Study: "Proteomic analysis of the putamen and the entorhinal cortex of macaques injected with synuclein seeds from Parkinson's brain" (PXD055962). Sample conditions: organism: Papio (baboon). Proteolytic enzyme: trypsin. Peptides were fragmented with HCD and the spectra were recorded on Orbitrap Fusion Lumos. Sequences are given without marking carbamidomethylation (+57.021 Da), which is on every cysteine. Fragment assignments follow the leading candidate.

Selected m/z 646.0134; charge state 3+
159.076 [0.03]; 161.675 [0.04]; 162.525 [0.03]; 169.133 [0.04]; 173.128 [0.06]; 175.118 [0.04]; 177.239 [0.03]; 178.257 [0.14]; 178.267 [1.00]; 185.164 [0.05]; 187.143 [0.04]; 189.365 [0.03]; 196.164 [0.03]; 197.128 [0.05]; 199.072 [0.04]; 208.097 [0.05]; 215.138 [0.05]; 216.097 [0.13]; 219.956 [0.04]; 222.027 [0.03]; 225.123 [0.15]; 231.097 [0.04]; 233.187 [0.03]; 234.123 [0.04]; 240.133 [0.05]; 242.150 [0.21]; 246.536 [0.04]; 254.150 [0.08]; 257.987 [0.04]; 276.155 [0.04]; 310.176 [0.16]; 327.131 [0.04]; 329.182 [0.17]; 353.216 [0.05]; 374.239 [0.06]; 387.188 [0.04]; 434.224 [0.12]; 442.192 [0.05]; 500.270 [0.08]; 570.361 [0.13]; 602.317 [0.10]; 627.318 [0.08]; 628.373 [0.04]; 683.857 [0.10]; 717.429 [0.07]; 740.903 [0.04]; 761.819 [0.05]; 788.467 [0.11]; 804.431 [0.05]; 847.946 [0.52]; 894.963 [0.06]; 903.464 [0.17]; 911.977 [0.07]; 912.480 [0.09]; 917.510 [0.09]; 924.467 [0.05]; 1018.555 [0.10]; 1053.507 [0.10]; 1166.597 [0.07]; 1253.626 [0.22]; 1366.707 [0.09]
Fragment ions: {"y2 +YK": 310.176, "y7": 924.467, "y8 +E": 1053.507, "y9 +I": 1166.597, "y10 +S": 1253.626, "y10++": 627.318, "y11 +L": 1366.707, "y11++": 683.857, "y13++ +QL": 804.431, "y14++ +S": 847.946, "y15++ +Q": 911.977, "b2 +LQ": 242.150, "b3 +S": 329.182, "y15-NH3++": 903.464, "b2-NH3": 225.123, "b13-NH3++": 740.903, "internal-EKE": 387.188, "internal-IEKE": 500.270, "y15++ M+1": 912.480}
Best candidate: LQSQLLSIEKEVEEYK
Posterior probability: 0.50
Not ruled out: LQSQLLSLEKEVEEYK (0.50)
These differ only by I and L, which have the same mass.
Precursor neutral mass: 1935.018 Da
Probable second peptide in the scan: GTLTEAFPVLGGK (2+, m/z 645.36): b2 159.076, y4 374.239, y6 570.361, y7 717.429, y8 788.467, y9 917.510, y10 1018.555